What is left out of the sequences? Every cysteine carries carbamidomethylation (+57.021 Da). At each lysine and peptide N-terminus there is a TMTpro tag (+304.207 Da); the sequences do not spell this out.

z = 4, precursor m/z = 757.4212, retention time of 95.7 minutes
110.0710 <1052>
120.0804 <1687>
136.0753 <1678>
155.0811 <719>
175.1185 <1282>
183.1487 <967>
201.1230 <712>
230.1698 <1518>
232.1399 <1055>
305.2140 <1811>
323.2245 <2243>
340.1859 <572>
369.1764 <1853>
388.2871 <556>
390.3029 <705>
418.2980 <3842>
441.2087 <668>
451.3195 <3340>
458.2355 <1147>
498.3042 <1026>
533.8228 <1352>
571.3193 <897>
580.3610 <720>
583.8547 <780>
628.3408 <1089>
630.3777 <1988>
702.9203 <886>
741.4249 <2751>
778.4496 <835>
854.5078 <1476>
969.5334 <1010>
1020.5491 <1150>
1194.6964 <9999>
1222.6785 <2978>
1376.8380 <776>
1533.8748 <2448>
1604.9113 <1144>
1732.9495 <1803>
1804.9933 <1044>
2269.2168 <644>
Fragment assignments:
155.0811: int PG
175.1185: y1
232.1399: y2
305.2140: intact tag
340.1859: int PLE
369.1764: int AEAP
441.2087: y4-17
458.2355: y4
498.3042: b3(2+)
533.8228: b4(2+)
571.3193: y5
702.9203: b7(2+)
741.4249: y7
854.5078: y8
969.5334: y9
1194.6964: b5
1222.6785: y12
1533.8748: b8
1604.9113: b9
1804.9933: b11
2269.2168: b16-17
Ranking:
#1 EKEAQPLEAEAPGVDLGILPEGR [99%]
Modifications: only the fixed ones | Theoretical neutral mass: 3025.6581 Da | Bonds covered: 14 of 22 | Protein: Protein Niban 1 (Niban1, Q3UW53) | Taxon: Mus musculus | Observed mass: 3025.656 Da | Order taken from the database: E1-E3, P6-L7, E10-A11, P12-V14, G17-I18, P20-E21

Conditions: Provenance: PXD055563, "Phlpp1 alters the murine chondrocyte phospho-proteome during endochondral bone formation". The sample derives from Mus musculus. The sample: material: chondrocytes; extract: total protein (unenriched); fraction: 07. The protease used was trypsin. Data acquired on Orbitrap Fusion Lumos.